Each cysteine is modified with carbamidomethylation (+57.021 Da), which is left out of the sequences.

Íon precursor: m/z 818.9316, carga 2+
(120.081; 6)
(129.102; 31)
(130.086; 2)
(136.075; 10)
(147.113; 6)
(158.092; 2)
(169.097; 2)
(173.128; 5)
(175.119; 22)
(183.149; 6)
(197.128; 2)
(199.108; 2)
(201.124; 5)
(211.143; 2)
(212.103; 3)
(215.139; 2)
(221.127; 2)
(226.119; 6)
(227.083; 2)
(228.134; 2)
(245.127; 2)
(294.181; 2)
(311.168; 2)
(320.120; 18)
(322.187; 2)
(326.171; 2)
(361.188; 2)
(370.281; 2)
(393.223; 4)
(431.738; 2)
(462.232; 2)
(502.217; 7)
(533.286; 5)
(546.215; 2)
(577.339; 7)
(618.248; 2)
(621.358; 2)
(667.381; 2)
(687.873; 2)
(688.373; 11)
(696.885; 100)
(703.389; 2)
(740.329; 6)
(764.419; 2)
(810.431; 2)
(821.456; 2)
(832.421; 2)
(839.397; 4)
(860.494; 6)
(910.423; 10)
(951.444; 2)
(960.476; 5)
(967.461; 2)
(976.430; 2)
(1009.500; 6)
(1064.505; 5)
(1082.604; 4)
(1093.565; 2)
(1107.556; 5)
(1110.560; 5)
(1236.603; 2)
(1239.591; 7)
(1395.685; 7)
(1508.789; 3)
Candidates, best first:
1) KLGVQ[Deamidated]TVAVYSEADR	very high
Mass error: +1.1 ppm
Intensity explained: 22%
Cleavages seen: 10 of 14
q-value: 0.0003
Protein's organism: Homo sapiens
Observed mass: 1635.849 Da
What each peak is:
(120.081; 6) [none]
(129.102; 31) [none]
(130.086; 2) [none]
(136.075; 10) [Y immonium]
(147.113; 6) [none]
(158.092; 2) [y1-NH3+]
(169.097; 2) [none]
(173.128; 5) [none]
(175.119; 22) [y1+]
(183.149; 6) [none]
(197.128; 2) [none]
(199.108; 2) [none]
(201.124; 5) [none]
(211.143; 2) [none]
(212.103; 3) [none]
(215.139; 2) [none]
(221.127; 2) [none]
(226.119; 6) [none]
(227.083; 2) [none]
(228.134; 2) [none]
(245.127; 2) [none]
(294.181; 2) [none]
(311.168; 2) [none]
(320.120; 18) [none]
(322.187; 2) [none]
(326.171; 2) [none]
(361.188; 2) [y3+]
(370.281; 2) [none]
(393.223; 4) [none]
(431.738; 2) [none]
(462.232; 2) [none]
(502.217; 7) [none]
(533.286; 5) [none]
(546.215; 2) [none]
(577.339; 7) [none]
(618.248; 2) [none]
(621.358; 2) [none]
(667.381; 2) [none]
(687.873; 2) [none]
(688.373; 11) [none]
(696.885; 100) [none]
(703.389; 2) [none]
(740.329; 6) [y6+]
(764.419; 2) [none]
(810.431; 2) [p-NH3++]
(821.456; 2) [none]
(832.421; 2) [none]
(839.397; 4) [y7+]
(860.494; 6) [none]
(910.423; 10) [y8+]
(951.444; 2) [none]
(960.476; 5) [none]
(967.461; 2) [none]
(976.430; 2) [none]
(1009.500; 6) [y9+]
(1064.505; 5) [none]
(1082.604; 4) [none]
(1093.565; 2) [none]
(1107.556; 5) [none]
(1110.560; 5) [y10+]
(1236.603; 2) [none]
(1239.591; 7) [y11+]
(1395.685; 7) [y13+]
(1508.789; 3) [y14+]

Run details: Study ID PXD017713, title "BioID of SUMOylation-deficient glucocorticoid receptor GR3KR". Organism of origin: Homo sapiens. Conditions of this sample: strain: Flp-In 293 T-REx; material: cells; genotype: BirA*-GR3KR SUMOylation-deficient glucocorticoid receptor (K277,293,703R), tetracycline-inducible; treatment: dexamethasone; time: 6 h; extract: Strep-Tactin biotin pull-down. The proteins had been digested by trypsin. Spectra were acquired by HCD fragmentation; the instrument was LTQ Orbitrap Elite.